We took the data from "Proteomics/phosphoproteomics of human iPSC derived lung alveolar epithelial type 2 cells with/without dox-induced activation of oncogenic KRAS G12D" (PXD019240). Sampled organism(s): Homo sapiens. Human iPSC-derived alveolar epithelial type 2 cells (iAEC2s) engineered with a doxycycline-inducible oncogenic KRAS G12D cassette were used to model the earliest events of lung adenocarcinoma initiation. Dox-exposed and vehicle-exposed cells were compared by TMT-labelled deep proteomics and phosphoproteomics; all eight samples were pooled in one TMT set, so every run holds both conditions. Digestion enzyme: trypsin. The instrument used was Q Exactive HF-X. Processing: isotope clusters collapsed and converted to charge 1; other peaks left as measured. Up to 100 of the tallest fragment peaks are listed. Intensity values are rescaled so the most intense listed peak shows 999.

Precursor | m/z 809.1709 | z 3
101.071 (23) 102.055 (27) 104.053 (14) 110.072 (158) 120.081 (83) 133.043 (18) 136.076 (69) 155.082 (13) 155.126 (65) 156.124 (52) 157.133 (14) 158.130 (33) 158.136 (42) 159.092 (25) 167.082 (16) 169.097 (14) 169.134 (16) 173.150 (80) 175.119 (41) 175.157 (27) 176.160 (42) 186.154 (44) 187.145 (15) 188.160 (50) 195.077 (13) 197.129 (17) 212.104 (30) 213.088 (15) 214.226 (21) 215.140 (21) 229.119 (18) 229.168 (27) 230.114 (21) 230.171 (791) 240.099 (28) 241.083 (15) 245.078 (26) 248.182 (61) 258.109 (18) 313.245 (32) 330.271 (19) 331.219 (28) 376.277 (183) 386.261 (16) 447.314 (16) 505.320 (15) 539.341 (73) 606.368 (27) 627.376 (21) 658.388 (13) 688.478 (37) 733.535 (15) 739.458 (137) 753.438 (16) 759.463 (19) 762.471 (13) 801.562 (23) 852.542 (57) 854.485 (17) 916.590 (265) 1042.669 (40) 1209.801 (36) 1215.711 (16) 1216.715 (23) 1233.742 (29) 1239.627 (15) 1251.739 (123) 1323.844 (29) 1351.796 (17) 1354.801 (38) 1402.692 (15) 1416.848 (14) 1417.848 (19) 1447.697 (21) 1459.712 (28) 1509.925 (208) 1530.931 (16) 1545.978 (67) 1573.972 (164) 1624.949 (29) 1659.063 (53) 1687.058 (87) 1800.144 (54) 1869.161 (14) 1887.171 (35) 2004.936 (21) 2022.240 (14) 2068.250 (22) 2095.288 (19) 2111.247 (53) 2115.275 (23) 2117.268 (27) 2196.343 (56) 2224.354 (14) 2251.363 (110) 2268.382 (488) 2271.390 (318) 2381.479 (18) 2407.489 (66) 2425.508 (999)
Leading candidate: [+229.1629]-TK[+229.1629]IDWNK[+229.1629]ILSYK[+229.1629] (99%)
Theoretical neutral mass: 2424.4916 Da
Precursor mass error: -0.3 ppm
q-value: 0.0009
Observed mass: 2424.491 Da
Order not fixed by the main ion series: none
Peak assignments: {"376.277": "y1", "539.341": "y2", "739.458": "y4", "852.542": "y5", "1209.801": "y6", "1323.844": "y7", "1509.925": "y8", "1624.949": "y9", "2095.288": "y11", "331.219": "b1", "688.478": "b2", "801.562": "b3", "916.590": "b4", "1216.715": "b6", "1573.972": "b7", "1687.058": "b8", "1800.144": "b9", "1887.171": "b10", "1869.161": "b10-H2O", "1545.978": "a7", "1659.063": "a8", "2425.508": "precursor", "658.388": "internal-WNK[+229.1629]", "136.076": "immonium Y", "159.092": "immonium W", "230.171": "tag ion"}